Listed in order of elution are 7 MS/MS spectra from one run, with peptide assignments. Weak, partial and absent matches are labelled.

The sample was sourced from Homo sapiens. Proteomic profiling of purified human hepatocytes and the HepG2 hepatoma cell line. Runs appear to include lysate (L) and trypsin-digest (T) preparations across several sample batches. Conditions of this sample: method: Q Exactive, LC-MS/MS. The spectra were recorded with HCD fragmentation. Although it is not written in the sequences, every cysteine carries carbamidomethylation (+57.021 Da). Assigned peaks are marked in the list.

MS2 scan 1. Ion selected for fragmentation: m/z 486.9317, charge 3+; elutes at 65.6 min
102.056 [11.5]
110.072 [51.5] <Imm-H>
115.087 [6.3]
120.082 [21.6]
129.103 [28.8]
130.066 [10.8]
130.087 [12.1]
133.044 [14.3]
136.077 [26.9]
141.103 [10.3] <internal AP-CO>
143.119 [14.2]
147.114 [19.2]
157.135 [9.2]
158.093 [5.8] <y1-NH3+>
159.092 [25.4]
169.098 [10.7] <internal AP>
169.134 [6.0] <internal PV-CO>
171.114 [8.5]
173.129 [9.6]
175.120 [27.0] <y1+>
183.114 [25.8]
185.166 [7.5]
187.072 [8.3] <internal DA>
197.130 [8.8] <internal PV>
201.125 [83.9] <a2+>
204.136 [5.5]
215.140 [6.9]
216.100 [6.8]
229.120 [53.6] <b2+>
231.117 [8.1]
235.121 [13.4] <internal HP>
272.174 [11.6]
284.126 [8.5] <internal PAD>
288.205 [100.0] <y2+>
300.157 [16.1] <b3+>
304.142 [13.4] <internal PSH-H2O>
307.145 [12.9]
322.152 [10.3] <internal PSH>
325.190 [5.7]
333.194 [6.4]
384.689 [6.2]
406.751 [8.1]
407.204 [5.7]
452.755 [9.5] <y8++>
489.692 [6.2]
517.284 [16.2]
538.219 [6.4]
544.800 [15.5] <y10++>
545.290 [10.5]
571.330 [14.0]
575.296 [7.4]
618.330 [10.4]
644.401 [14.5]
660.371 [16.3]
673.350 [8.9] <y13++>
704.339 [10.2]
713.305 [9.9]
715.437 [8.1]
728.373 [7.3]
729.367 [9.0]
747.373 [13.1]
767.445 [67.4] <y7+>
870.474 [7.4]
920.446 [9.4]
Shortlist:
* LDAAPSHPVPADLR, 0.99
PTMs: none; Formula: C64H103N19O20; Calculated monoisotopic mass: 1457.7627 Da; Taxon: Homo sapiens

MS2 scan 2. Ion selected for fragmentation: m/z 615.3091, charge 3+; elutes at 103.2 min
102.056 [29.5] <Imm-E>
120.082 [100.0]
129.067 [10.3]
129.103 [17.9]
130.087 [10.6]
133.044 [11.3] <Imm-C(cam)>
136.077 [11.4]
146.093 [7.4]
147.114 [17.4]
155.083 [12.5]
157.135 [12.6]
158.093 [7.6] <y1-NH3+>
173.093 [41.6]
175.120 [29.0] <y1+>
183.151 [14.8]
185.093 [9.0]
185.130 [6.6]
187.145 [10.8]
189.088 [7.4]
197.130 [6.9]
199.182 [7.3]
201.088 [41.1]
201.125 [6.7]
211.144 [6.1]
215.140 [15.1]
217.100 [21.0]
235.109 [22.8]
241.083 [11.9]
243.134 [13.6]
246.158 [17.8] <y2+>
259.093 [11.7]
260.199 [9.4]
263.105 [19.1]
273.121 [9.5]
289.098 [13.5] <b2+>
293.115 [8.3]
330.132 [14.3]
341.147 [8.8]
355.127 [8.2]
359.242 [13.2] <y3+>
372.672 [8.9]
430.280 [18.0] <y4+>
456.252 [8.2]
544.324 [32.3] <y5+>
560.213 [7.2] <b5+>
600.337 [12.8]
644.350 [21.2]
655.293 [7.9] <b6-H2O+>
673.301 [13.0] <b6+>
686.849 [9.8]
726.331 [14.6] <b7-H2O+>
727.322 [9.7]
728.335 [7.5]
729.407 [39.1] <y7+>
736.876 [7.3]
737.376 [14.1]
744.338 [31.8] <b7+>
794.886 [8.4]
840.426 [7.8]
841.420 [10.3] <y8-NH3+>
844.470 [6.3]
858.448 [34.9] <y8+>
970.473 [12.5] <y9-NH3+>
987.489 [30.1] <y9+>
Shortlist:
* QCPSSLAIQ[Deamidated]ENANALAR, 0.99
PTMs: deamidation on Q9; Formula: C75H126N24O28S; Calculated monoisotopic mass: 1842.8894 Da; Taxon: Homo sapiens

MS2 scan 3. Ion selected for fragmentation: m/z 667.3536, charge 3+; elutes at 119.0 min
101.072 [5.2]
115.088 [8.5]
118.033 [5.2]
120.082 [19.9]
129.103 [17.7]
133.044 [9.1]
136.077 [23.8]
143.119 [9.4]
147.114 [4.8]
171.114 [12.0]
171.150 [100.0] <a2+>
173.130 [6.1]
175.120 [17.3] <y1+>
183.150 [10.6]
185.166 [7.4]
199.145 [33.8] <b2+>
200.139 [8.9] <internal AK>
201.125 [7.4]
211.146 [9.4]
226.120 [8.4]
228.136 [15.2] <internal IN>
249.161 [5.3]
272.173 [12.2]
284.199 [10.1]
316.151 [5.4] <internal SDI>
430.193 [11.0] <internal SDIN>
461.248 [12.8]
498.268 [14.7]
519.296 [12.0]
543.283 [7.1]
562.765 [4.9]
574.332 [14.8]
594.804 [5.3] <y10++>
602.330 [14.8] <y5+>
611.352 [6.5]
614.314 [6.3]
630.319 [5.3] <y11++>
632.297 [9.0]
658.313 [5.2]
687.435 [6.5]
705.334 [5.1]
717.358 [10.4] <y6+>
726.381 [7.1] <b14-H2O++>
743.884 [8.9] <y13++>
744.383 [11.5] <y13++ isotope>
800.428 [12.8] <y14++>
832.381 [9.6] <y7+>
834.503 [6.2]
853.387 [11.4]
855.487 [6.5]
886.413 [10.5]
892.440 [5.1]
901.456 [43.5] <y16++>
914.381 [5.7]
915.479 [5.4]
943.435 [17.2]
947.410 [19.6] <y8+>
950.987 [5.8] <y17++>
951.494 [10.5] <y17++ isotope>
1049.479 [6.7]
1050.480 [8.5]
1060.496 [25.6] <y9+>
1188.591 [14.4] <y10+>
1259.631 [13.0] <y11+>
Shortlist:
* VVSDINLAKIDDDANLER, 0.99
PTMs: none; Formula: C84H142N24O32; Calculated monoisotopic mass: 1999.0222 Da; Taxon: Homo sapiens

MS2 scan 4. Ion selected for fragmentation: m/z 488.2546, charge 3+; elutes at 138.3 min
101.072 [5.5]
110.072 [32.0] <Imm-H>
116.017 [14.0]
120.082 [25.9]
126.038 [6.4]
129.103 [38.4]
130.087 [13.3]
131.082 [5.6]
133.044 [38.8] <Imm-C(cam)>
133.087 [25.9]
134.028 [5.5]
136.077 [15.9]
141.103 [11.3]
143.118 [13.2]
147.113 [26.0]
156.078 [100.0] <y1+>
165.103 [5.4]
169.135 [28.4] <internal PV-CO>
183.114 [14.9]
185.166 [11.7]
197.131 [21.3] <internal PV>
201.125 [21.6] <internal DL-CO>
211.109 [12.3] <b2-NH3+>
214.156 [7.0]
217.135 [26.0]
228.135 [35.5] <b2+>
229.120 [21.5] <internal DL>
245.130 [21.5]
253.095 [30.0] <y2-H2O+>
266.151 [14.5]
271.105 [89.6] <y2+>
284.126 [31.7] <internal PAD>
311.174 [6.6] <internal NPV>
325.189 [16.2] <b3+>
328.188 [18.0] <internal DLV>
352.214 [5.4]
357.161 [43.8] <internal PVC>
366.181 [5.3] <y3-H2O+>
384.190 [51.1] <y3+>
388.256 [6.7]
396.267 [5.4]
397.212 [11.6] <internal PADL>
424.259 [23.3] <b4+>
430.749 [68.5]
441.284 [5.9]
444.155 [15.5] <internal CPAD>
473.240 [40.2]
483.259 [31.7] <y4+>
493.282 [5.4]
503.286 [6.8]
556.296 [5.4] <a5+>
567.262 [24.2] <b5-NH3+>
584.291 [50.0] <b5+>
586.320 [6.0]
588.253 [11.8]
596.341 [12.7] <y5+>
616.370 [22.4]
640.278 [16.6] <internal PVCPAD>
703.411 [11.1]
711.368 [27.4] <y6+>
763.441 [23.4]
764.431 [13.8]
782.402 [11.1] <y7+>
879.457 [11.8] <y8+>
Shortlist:
* INPVCPADLVIDH, 0.99
PTMs: only the fixed ones; Formula: C64H103N17O20S; Calculated monoisotopic mass: 1461.7286 Da; Taxon: Homo sapiens

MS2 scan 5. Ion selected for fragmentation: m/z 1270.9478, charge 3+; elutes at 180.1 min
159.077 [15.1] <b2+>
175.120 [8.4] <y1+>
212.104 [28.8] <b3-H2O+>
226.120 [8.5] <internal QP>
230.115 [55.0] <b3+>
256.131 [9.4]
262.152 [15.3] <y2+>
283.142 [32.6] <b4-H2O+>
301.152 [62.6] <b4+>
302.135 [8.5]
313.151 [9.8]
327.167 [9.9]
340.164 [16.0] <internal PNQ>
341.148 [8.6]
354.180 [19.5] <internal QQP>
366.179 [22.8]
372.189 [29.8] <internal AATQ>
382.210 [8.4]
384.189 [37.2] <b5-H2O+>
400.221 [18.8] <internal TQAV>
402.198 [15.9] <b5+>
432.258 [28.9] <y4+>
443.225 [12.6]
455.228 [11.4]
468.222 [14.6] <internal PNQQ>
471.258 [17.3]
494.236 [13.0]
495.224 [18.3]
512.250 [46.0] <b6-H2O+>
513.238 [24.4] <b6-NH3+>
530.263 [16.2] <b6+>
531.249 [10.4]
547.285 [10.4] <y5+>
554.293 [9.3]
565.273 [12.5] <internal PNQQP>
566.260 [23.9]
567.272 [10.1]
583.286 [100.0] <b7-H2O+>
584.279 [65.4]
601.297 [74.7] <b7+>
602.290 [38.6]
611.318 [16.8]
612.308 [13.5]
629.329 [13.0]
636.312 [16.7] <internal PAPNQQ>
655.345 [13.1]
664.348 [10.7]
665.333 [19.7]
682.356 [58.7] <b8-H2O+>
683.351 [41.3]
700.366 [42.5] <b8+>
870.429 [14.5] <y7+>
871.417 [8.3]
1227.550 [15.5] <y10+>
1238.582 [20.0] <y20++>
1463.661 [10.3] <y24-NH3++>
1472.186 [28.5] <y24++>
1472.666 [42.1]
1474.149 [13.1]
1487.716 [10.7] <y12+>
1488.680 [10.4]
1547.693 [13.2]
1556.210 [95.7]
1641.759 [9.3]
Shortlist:
* SAAATQAVPAPNQQPEVFCN[Deamidated]QIFINNEWHDAVSR, 0.45
* SAAATQAVPAPNQQPEVFCNQ[Deamidated]IFINNEWHDAVSR, 0.35
* none of these, 0.20
These differ only in where the modification sits.
Taxon: Homo sapiens

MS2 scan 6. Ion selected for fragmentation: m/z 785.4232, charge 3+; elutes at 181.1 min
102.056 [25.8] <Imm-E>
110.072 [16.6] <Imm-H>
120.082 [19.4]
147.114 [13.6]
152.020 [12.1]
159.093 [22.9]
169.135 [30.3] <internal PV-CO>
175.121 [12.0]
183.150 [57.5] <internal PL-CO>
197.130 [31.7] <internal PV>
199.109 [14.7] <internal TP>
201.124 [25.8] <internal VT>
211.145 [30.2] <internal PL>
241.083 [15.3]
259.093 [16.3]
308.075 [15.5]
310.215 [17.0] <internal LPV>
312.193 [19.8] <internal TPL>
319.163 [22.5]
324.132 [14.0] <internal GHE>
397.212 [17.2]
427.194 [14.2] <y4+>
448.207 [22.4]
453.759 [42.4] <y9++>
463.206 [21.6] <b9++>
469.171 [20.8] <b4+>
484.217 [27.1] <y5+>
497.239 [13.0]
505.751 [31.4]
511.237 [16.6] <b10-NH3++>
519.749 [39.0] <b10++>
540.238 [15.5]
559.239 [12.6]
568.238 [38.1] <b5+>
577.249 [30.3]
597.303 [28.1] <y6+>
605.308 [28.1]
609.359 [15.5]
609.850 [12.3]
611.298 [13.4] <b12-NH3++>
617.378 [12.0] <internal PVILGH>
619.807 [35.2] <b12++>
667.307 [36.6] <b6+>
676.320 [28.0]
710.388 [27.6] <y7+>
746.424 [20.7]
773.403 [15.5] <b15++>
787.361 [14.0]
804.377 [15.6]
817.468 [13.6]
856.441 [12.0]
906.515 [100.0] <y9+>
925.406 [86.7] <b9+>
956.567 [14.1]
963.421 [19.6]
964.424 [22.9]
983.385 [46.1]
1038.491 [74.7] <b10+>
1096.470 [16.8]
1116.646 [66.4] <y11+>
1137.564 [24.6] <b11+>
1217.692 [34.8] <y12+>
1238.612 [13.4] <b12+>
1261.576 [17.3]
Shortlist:
* TDDHVVSGNLVTPLPVILGHEAA, 0.99
PTMs: none; Formula: C104H168N28O34; Calculated monoisotopic mass: 2353.2278 Da; Taxon: Homo sapiens

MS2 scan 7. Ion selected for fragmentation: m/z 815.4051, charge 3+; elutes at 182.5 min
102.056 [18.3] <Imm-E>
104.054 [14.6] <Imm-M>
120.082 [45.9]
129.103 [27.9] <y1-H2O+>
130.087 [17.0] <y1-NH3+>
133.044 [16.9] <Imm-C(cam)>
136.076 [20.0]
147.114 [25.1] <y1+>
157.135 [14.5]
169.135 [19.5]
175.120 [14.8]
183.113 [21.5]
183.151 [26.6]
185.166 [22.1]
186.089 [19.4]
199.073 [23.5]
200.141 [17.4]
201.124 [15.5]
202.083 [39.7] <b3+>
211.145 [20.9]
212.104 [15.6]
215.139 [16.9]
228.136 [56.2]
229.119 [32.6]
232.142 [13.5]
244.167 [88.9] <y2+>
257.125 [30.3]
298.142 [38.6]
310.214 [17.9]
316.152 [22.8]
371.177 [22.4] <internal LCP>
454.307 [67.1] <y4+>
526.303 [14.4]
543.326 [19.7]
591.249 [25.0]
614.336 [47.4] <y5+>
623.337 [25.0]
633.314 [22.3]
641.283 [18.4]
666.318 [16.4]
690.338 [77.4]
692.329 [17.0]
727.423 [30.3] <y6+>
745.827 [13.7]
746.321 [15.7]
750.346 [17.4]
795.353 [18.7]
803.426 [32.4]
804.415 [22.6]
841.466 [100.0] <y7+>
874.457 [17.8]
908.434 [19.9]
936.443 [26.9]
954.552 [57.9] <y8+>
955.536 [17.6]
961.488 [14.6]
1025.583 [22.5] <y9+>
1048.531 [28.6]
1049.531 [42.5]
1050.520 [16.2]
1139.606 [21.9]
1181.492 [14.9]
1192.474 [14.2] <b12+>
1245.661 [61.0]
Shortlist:
* SGGMSEEDATLNLNAINLCPLPK, 0.99
PTMs: only the fixed ones; Formula: C102H170N28O37S2; Calculated monoisotopic mass: 2443.1723 Da; Taxon: Homo sapiens